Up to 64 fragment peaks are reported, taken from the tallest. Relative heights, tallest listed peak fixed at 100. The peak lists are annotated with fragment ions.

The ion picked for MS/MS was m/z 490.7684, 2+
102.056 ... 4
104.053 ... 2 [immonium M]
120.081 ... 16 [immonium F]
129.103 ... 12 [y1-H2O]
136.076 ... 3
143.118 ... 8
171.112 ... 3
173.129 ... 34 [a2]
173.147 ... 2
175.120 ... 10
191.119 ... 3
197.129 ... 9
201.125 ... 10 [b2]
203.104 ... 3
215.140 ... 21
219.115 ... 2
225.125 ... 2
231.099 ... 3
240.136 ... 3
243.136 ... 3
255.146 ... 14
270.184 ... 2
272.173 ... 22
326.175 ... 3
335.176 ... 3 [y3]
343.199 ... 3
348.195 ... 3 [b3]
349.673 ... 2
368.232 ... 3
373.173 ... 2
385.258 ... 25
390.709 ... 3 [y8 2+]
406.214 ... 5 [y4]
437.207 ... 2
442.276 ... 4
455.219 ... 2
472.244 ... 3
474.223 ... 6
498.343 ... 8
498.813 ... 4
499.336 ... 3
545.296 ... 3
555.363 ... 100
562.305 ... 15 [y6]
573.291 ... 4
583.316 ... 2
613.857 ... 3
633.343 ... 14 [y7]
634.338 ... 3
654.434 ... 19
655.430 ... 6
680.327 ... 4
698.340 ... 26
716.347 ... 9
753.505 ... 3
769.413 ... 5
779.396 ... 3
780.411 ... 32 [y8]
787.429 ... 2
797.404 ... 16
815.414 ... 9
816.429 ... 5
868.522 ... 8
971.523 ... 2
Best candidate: SLFAGVAGMK
Match probability: 99%
Modifications: none | Chemical formula: C44H73N11O12S | Calculated monoisotopic mass: 979.5161 Da | Backbone bonds with an ion: 5 of 9 | Neutral mass: 979.522 Da | Order not shown by the fragments: S1-L2, G5-V6, G8-K10
Another precursor seems to contribute: ELTEKDVVGILPR [z=3] - y1 at 175.120 | b2 at 243.136 | y2 at 272.173 | y3 at 385.258 | y4 at 498.343 | y5 at 555.363 | y6 at 654.434 | b6 at 716.347 | y7 at 753.505 | b7 at 815.414

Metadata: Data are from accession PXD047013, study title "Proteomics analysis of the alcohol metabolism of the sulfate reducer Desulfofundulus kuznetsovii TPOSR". Taxonomy: Desulfofundulus sp. TPOSR. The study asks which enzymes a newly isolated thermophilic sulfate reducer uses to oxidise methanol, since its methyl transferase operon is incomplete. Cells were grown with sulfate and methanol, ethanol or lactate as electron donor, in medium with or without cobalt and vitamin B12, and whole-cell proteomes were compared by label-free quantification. The sample: strain: TPOSR (DSM 110707); genome: GCF_011393055.1; material: cells; treatment: lactate (20 mM) as electron donor; time: mid-exponential phase. The sample was digested using trypsin. For these measurements the instrument was Orbitrap Exploris 480 and fragmentation was done by HCD.